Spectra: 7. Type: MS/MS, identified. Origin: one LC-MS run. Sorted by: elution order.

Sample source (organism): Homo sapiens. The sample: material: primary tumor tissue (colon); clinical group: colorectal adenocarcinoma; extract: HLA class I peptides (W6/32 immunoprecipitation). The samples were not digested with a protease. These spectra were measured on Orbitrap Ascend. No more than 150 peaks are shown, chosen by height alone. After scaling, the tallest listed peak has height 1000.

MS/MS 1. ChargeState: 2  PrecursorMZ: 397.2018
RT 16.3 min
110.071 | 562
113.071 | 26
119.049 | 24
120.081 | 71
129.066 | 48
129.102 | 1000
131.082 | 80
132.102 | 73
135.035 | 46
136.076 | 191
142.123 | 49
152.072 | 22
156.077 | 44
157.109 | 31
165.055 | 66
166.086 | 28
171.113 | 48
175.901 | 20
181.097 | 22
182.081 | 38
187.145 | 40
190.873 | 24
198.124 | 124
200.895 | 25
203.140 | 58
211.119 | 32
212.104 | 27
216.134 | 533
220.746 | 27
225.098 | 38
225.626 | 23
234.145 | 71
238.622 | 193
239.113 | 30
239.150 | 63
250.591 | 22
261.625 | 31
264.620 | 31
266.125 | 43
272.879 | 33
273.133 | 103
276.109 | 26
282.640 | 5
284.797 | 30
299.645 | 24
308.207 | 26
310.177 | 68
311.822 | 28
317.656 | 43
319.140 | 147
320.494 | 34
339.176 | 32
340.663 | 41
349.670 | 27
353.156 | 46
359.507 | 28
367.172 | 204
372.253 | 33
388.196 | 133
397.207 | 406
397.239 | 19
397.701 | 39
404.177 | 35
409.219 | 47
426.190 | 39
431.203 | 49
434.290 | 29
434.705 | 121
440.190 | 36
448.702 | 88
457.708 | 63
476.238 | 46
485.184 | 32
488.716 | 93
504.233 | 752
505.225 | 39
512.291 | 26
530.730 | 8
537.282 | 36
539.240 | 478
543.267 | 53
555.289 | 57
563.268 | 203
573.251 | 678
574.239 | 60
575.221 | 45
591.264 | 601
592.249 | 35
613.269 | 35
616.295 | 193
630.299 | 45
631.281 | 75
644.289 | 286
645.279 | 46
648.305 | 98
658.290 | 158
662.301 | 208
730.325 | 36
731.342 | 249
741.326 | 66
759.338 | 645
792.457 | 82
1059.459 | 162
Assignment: HTAGHSAL, 98%
Explained intensity: 35%
Bond coverage: 5 of 7
Organism: Homo sapiens
Fragment annotation: 132.10 is y1, 203.14 is y2, 555.29 is y6, 239.11 is b2, 367.17 is b4, 504.23 is b5, 591.26 is b6, 662.30 is b7, 409.22 is y4-18, 537.28 is y6-18, 573.25 is b6-18, 644.29 is b7-18, 211.12 is a2, 339.18 is a4, 476.24 is a5, 563.27 is a6, 388.20 is p-18^2, 266.13 is internal AGH, 353.16 is internal AGHS, 110.07 is Imm-H

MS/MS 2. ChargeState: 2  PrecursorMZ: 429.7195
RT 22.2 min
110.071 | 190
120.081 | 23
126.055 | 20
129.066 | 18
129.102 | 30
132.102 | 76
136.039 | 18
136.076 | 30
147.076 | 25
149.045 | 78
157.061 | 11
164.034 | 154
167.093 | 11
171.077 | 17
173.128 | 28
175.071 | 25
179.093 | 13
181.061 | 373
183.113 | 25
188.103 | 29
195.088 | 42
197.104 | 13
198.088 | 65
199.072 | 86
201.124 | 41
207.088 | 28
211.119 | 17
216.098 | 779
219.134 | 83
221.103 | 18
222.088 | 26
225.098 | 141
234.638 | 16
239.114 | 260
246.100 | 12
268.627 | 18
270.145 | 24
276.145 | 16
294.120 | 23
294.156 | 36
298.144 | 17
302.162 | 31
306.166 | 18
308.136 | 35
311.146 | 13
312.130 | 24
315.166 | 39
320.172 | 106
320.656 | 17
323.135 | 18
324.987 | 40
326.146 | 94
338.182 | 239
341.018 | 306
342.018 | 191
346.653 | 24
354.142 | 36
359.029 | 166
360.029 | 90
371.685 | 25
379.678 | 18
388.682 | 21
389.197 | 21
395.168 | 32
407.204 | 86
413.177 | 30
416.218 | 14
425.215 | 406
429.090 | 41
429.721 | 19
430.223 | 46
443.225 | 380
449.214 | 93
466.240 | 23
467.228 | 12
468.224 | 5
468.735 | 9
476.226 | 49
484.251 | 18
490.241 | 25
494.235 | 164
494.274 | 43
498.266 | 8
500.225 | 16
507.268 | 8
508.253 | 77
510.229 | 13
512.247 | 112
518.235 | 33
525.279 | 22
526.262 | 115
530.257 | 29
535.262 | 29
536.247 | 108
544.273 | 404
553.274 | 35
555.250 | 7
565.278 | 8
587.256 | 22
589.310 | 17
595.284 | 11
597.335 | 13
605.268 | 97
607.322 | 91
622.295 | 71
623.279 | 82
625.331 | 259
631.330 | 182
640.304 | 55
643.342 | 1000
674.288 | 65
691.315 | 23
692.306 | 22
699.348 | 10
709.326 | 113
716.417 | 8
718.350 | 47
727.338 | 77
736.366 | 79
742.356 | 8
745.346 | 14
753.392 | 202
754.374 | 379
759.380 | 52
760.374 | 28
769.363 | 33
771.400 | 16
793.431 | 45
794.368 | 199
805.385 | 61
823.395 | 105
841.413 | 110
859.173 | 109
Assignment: SQVTHSSL, 99%
Explained intensity: 59%
Bond coverage: 7 of 7
Organism: Homo sapiens
Fragment annotation: 132.10 is y1, 219.13 is y2, 306.17 is y3, 443.23 is y4, 544.27 is y5, 643.34 is y6, 771.40 is y7, 216.10 is b2, 315.17 is b3, 416.22 is b4, 553.27 is b5, 640.30 is b6, 320.66 is b6^2, 727.34 is b7, 201.12 is y2-18, 425.22 is y4-18, 526.26 is y5-18, 625.33 is y6-18, 753.39 is y7-18, 754.37 is y7-17, 198.09 is b2-18, 199.07 is b2-17, 298.14 is b3-17, 535.26 is b5-18, 536.25 is b5-17, 268.63 is b5-17^2, 622.30 is b6-18, 623.28 is b6-17, 709.33 is b7-18, 188.10 is a2, 525.28 is a5, 429.72 is p^2, 147.08 is internal SS-28, 157.06 is internal SS-18, 175.07 is internal SS, 197.10 is internal HS-28, 207.09 is internal HS-18, 211.12 is internal TH-28, 221.10 is internal TH-18, 225.10 is internal HS, 239.11 is internal TH, 294.12 is internal HSS-18, 308.14 is internal THS-18, 312.13 is internal HSS, 320.17 is internal VTH-18, 326.15 is internal THS, 338.18 is internal VTH, 413.18 is internal THSS, 466.24 is internal QVTH, 110.07 is Imm-H

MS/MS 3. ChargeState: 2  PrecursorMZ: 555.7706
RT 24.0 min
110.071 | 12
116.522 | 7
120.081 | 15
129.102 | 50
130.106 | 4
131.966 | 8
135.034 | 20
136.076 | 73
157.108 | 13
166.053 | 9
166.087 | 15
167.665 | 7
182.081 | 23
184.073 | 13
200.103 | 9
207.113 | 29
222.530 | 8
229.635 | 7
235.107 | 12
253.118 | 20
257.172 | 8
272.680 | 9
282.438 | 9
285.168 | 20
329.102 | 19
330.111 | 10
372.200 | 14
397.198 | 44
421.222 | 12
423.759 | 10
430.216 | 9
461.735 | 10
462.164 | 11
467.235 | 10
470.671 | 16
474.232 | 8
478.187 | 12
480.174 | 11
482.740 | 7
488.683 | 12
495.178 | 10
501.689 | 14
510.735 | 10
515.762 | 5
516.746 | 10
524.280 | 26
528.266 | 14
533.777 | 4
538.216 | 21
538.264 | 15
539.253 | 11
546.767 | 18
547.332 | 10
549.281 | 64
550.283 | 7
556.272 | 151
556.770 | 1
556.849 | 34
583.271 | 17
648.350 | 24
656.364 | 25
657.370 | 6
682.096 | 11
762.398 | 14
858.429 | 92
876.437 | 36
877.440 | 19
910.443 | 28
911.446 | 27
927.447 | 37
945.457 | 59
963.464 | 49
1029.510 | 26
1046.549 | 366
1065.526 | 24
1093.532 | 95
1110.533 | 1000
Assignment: RHFSKSDSF, 90%
Explained intensity: 45%
Bond coverage: 5 of 8
Organism: Homo sapiens
Fragment annotation: 166.09 is y1, 253.12 is y2, 583.27 is y5, 528.27 is b4, 656.36 is b5, 372.20 is b6^2, 858.43 is b7, 945.46 is b8, 235.11 is y2-18, 927.45 is b8-18, 546.77 is p-18^2, 1110.53 is p, 110.07 is Imm-H, 120.08 is Imm-F, 657.37 is b5 M+1

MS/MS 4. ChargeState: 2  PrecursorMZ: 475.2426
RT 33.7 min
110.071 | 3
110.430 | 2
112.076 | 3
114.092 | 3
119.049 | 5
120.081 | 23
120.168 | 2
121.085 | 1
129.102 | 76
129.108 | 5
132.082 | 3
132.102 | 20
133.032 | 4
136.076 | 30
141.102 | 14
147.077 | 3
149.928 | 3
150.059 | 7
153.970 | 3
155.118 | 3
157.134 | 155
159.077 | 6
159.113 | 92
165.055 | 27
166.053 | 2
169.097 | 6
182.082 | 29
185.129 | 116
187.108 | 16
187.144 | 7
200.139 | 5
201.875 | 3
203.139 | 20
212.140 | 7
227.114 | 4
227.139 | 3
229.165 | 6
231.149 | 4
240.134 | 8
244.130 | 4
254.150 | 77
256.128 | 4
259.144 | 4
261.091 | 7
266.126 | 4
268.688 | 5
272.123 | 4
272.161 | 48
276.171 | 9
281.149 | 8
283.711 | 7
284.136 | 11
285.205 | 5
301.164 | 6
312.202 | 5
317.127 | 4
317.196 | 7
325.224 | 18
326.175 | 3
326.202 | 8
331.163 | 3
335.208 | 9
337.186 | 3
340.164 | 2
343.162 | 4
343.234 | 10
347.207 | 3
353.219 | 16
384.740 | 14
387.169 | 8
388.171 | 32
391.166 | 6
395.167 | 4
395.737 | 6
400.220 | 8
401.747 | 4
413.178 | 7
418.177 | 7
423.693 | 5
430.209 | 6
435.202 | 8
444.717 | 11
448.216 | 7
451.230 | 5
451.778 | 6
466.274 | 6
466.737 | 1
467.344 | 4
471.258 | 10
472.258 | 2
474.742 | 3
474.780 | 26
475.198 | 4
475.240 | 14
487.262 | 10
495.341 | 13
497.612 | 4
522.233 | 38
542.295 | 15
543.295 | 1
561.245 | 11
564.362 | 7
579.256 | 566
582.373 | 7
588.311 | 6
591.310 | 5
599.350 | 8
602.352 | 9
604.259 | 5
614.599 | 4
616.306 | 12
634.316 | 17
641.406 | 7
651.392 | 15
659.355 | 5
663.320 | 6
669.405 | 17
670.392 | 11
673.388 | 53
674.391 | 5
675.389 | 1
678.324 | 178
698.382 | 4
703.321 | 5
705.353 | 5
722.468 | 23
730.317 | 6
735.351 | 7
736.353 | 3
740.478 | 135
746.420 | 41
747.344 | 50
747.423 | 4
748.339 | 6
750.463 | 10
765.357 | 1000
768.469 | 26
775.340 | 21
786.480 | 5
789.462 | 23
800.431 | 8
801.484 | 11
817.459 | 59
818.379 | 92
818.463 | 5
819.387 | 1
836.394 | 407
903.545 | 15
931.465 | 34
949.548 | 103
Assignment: IASVGSREM, 99%
Explained intensity: 67%
Bond coverage: 7 of 8
Organism: Homo sapiens
Fragment annotation: 150.06 is y1, 435.20 is y3, 522.23 is y4, 579.26 is y5, 678.32 is y6, 765.36 is y7, 836.39 is y8, 185.13 is b2, 272.16 is b3, 800.43 is b8, 261.09 is y2-18, 418.18 is y3-17, 561.25 is y5-18, 747.34 is y7-18, 818.38 is y8-18, 254.15 is b3-18, 353.22 is b4-18, 157.13 is a2, 475.24 is p^2, 159.08 is internal AS, 159.11 is internal SV-28, 169.10 is internal SV-18, 187.11 is internal SV, 244.13 is internal SVG, 301.16 is internal GSR, 331.16 is internal SVGS, 819.39 is y8-18 M+1

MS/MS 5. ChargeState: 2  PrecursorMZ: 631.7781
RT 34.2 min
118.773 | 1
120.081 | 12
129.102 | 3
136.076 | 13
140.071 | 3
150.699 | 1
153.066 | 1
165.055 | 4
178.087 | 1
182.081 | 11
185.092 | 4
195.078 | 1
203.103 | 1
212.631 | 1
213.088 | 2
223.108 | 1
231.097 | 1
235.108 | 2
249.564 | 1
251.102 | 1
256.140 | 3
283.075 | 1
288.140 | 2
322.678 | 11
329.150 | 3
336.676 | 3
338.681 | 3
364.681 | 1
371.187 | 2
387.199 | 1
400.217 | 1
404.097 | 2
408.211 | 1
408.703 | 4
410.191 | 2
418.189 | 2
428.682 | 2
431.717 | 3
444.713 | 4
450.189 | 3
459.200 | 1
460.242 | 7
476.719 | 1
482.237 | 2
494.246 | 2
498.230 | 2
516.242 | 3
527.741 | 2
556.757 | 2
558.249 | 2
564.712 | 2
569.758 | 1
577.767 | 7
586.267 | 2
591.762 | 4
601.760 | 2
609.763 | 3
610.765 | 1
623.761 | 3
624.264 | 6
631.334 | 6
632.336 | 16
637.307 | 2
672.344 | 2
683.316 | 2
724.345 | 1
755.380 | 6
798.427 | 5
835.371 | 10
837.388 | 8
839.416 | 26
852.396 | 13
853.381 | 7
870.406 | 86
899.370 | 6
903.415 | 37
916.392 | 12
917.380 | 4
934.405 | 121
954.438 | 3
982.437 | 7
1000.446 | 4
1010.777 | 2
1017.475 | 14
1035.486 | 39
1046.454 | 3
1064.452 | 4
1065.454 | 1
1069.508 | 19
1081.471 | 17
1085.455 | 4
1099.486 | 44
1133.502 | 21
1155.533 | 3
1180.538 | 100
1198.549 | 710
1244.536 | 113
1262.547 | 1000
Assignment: ETERRM(+15.99)DFY, 90%
Explained intensity: 54%
Bond coverage: 8 of 8
Organism: Homo sapiens
Fragment annotation: 182.08 is y1, 329.15 is y2, 903.42 is y6, 1133.50 is y8, 231.10 is b2, 516.24 is b4, 672.34 is b5, 336.68 is b5^2, 410.19 is b6^2, 934.41 is b7, 1081.47 is b8, 683.32 is y5-64, 839.42 is y6-64, 1069.51 is y8-64, 558.25 is y8-18^2, 213.09 is b2-18, 498.23 is b4-18, 755.38 is b6-64, 870.41 is b7-64, 916.39 is b7-18, 917.38 is b7-17, 1017.48 is b8-64, 1064.45 is b8-17, 203.10 is a2, 1262.55 is p, 120.08 is Imm-F, 136.08 is Imm-Y, 1065.45 is b8-17 M+1

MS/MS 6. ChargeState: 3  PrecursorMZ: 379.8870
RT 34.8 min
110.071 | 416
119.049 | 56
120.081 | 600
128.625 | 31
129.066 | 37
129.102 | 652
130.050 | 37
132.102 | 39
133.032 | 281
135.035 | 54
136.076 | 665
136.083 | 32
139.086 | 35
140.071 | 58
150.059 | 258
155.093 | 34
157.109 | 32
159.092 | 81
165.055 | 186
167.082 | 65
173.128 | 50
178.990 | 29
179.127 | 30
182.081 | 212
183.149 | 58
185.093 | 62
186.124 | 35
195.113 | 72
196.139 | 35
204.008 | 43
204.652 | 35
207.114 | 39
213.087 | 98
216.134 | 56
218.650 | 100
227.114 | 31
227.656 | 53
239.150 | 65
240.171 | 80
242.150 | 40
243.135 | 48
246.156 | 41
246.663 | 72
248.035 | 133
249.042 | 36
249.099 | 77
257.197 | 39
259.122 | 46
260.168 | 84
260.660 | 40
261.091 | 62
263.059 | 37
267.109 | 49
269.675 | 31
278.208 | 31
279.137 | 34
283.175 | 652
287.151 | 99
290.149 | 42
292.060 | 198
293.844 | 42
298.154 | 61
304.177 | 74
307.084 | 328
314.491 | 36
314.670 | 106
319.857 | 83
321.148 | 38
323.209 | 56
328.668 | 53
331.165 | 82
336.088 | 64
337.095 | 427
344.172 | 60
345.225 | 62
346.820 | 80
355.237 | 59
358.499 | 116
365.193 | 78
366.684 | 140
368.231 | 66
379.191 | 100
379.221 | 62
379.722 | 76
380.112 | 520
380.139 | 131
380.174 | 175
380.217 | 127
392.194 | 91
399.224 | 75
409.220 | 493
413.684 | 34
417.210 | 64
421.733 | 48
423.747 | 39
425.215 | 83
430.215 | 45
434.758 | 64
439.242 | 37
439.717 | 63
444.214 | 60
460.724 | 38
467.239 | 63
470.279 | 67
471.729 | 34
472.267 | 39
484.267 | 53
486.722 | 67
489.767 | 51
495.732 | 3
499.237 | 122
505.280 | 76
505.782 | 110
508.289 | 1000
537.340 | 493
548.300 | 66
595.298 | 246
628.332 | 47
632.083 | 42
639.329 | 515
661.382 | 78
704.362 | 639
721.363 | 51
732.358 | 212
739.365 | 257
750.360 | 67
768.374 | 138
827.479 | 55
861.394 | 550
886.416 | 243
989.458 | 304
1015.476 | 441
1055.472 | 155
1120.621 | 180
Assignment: KKIEMVRAY, 99%
Explained intensity: 23%
Bond coverage: 7 of 8
Organism: Homo sapiens
Fragment annotation: 182.08 is y1, 409.22 is y3, 508.29 is y4, 639.33 is y5, 768.37 is y6, 505.28 is y8^2, 257.20 is b2, 129.10 is b2^2, 392.19 is y3-17, 750.36 is y6-18, 240.17 is b2-17, 434.76 is b7-17^2, 470.28 is b8-17^2, 136.08 is Imm-Y

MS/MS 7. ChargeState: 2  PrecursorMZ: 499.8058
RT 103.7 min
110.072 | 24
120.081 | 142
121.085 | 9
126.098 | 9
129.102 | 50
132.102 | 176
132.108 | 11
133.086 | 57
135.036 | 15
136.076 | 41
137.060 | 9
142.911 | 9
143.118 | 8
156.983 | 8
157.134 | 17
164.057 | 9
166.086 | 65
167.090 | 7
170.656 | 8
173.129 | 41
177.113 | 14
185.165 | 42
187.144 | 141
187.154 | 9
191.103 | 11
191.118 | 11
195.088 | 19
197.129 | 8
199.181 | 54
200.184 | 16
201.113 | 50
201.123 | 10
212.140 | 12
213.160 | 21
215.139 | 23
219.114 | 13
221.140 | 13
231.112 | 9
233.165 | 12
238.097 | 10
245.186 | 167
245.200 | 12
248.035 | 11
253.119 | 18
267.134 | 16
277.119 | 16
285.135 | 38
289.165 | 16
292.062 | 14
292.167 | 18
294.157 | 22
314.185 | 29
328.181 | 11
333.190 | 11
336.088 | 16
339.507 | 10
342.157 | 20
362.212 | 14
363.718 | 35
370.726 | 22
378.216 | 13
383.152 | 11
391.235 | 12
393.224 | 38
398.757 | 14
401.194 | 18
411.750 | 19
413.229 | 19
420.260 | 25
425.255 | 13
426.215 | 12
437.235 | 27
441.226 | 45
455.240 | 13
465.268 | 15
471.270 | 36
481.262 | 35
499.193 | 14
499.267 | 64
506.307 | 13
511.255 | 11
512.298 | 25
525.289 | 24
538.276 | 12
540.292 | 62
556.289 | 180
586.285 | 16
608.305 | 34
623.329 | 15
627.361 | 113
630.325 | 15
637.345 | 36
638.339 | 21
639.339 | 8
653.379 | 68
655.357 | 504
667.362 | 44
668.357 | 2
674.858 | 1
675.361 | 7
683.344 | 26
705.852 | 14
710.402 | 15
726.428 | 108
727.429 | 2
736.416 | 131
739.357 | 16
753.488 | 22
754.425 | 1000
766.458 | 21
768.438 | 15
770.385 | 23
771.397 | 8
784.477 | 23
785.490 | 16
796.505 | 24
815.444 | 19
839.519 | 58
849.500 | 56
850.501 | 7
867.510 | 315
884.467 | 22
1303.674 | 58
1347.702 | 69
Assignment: TIFHGVVLL, 99%
Explained intensity: 65%
Bond coverage: 6 of 8
Organism: Homo sapiens
Fragment annotation: 132.10 is y1, 245.19 is y2, 784.48 is y7, 215.14 is b2, 362.21 is b3, 556.29 is b5, 655.36 is b6, 328.18 is b6^2, 754.43 is b7, 867.51 is b8, 197.13 is b2-18, 538.28 is b5-18, 637.35 is b6-18, 736.42 is b7-18, 849.50 is b8-18, 425.26 is b8-18^2, 187.14 is a2, 627.36 is a6, 726.43 is a7, 839.52 is a8, 185.17 is internal VL-28, 195.09 is internal HG, 213.16 is internal VL, 285.14 is internal FH, 294.16 is internal HGV, 342.16 is internal FHG, 393.22 is internal HGVV, 441.23 is internal FHGV, 455.24 is internal IFHG, 110.07 is Imm-H, 120.08 is Imm-F, 121.09 is Imm-F M+1, 727.43 is a7 M+1, 850.50 is b8-18 M+1